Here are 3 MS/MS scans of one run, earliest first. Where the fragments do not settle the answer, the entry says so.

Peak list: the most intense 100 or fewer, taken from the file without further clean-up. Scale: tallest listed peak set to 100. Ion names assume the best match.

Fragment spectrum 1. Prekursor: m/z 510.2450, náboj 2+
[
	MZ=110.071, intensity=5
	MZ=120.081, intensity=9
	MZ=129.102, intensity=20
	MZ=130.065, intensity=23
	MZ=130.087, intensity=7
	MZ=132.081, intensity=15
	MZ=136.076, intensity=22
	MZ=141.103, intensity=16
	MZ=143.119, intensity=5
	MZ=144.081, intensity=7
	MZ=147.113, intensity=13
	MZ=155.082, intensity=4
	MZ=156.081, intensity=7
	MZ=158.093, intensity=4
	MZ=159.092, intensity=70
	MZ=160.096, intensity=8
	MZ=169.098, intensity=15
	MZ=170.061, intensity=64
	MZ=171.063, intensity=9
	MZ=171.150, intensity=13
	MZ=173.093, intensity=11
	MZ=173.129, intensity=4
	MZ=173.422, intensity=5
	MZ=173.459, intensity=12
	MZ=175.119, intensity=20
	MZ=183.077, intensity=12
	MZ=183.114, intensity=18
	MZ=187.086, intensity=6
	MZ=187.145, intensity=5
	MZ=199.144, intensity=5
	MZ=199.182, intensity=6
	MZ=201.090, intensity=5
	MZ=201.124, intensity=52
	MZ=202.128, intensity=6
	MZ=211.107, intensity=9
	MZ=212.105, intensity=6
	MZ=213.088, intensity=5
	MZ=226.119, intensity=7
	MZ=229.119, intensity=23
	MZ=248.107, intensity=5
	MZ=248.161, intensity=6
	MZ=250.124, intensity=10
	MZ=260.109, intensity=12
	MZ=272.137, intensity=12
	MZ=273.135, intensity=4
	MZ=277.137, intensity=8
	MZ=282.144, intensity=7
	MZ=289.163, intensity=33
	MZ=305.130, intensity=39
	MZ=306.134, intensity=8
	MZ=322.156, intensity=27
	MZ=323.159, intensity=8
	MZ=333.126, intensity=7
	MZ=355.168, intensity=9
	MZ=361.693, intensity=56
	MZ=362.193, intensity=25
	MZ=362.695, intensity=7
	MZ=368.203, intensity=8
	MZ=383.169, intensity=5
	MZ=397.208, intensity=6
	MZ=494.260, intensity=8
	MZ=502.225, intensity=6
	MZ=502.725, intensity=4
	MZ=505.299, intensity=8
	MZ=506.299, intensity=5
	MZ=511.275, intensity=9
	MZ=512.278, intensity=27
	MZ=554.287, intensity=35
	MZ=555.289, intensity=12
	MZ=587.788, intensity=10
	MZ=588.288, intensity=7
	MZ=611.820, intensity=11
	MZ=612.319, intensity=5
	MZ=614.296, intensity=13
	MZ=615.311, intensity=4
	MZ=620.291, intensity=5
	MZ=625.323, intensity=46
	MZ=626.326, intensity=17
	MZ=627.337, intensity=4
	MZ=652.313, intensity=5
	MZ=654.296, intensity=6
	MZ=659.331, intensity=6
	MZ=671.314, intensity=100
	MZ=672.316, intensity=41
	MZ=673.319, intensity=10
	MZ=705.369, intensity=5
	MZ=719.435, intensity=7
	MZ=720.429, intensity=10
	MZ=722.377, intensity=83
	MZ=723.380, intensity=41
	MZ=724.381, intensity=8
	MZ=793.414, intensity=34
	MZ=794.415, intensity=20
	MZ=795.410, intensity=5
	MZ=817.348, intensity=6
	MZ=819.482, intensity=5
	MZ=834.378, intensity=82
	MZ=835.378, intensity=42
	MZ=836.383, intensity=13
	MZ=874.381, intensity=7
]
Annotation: -
Candidates: none found

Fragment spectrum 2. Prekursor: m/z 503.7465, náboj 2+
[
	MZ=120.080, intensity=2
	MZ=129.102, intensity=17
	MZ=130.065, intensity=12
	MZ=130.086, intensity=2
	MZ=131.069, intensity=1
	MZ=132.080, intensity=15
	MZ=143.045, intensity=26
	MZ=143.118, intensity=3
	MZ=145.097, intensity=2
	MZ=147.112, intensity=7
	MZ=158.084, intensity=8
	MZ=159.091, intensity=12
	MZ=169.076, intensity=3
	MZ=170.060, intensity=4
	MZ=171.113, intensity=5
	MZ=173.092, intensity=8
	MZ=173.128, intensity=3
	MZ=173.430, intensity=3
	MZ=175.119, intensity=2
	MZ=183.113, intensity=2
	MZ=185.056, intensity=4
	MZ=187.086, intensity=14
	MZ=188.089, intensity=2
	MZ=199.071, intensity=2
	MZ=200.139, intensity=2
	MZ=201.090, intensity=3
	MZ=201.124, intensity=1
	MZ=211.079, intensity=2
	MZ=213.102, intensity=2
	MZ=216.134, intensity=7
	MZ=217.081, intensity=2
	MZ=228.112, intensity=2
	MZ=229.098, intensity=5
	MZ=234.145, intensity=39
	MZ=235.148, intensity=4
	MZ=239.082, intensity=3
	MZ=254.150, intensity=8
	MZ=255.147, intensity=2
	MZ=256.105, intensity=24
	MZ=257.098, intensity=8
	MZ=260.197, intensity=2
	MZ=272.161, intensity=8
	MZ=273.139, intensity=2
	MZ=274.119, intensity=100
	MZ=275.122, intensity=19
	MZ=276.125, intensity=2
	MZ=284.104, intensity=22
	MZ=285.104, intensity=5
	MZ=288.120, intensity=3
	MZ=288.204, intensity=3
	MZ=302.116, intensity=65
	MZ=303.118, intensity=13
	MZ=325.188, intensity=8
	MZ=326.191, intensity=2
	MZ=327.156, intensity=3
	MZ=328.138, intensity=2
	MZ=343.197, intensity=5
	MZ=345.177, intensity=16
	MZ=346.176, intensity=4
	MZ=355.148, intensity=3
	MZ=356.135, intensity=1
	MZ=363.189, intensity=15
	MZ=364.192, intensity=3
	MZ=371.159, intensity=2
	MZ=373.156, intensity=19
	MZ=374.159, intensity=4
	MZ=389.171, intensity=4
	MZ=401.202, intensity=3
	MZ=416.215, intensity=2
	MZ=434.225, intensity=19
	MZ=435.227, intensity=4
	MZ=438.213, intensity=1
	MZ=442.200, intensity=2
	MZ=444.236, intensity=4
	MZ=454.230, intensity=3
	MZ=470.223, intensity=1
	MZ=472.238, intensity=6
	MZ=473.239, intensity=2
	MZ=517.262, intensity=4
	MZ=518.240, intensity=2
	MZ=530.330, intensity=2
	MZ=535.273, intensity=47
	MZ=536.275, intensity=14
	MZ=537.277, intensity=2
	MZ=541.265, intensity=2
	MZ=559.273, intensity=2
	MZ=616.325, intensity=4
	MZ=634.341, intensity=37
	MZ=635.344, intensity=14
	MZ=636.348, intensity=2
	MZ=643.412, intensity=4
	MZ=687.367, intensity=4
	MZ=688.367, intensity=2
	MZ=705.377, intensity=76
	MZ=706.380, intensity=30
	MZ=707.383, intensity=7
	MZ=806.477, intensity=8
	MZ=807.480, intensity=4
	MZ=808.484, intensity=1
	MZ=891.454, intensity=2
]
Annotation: -
Candidates: not identified

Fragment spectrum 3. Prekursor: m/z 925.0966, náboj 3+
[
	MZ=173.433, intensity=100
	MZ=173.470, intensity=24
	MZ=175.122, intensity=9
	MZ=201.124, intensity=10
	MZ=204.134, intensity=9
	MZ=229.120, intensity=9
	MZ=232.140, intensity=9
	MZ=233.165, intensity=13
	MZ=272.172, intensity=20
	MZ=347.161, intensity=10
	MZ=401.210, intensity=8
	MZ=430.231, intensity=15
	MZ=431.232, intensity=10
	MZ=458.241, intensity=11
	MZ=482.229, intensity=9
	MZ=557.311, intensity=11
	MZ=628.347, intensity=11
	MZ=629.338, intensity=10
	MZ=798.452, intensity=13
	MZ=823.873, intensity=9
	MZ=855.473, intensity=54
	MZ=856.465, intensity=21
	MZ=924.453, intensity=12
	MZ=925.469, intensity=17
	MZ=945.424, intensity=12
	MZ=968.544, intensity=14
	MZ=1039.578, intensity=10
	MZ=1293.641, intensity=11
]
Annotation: -
Candidates: no reliable match

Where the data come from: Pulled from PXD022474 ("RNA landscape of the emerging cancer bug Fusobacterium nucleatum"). Sample origin: Fusobacterium nucleatum subsp. nucleatum ATCC 23726. The sample: strain: ATCC 23726. Digestion: trypsin. Peptides were fragmented with HCD and the spectra were recorded on Orbitrap Fusion.